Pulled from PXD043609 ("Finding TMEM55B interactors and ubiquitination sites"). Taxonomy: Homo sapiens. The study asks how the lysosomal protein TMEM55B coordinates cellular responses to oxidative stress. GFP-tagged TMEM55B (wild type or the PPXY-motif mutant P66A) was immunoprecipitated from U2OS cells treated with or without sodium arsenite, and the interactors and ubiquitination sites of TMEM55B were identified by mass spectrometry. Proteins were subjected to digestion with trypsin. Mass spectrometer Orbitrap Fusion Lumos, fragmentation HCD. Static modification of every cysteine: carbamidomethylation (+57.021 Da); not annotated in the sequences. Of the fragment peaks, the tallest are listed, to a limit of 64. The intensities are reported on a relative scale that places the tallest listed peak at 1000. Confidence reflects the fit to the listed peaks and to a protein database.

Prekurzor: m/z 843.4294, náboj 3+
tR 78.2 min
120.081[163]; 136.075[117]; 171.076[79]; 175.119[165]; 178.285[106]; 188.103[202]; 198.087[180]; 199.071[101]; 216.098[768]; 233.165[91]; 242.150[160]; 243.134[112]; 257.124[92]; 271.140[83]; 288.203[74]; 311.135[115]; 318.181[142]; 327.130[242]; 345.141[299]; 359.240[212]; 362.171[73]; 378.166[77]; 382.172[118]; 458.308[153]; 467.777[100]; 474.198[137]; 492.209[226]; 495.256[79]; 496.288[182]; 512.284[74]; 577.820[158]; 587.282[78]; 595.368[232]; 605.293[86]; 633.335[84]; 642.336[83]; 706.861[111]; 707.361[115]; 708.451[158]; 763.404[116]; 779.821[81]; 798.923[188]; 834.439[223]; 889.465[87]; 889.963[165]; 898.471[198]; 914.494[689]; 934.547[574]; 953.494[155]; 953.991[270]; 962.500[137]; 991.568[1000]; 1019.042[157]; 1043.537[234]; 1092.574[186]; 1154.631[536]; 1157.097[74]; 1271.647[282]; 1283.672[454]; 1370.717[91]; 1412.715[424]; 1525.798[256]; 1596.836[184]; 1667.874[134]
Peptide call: NTEFLQQAALEEYGPELHVALR
Estimated confidence: 99%
Next best: -
Modified residues: none
Calculated mass: 2527.2707 Da
Mass error: -1.7 ppm
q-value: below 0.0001
Protein's organism: Homo sapiens
Neutral mass: 2527.266 Da
Order not fixed by the main ion series: N1-T2, P15-E16
Ions assigned: 991.568 [y9], 216.098 [b2], 934.547 [y8], 1154.631 [y10], 1283.672 [y11], 1412.715 [y12], 345.141 [b3], 953.991 [y17-NH3^2], 1525.798 [y13], 327.130 [b3-H2O], 595.368 [y5], 492.209 [b4], 834.439 [y15^2], 359.240 [y3], 188.103 [a2], 898.471 [y16^2], 798.923 [y14^2], 1092.574 [y19^2], 1596.836 [y14], 496.288 [y9^2], 198.087 [b2-H2O], 889.963 [y16-NH3^2], 175.119 [y1], 120.081 [immonium F], 242.150 [int(LQ)], 577.820 [y10^2], 708.451 [y6], 1019.042 [y18^2], 953.494 [y17-H2O^2], 458.308 [y4], 962.500 [y17^2], 474.198 [b4-H2O], 1667.874 [y15], 136.075 [immonium Y], 763.404 [y13^2], 707.361 [y12^2 M+1], 243.134 [int(LE)], 706.861 [y12^2], 199.071 [b2-NH3], 467.777 [y8^2], 257.124 [int(QQ)], 889.465 [y16-H2O^2], 605.293 [b5], 633.335 [y11-H2O^2], 271.140 [int(QAA)], 642.336 [y11^2], 587.282 [b5-H2O], 378.166 [int(TEF)], 1157.097 [y20^2], 288.203 [y2]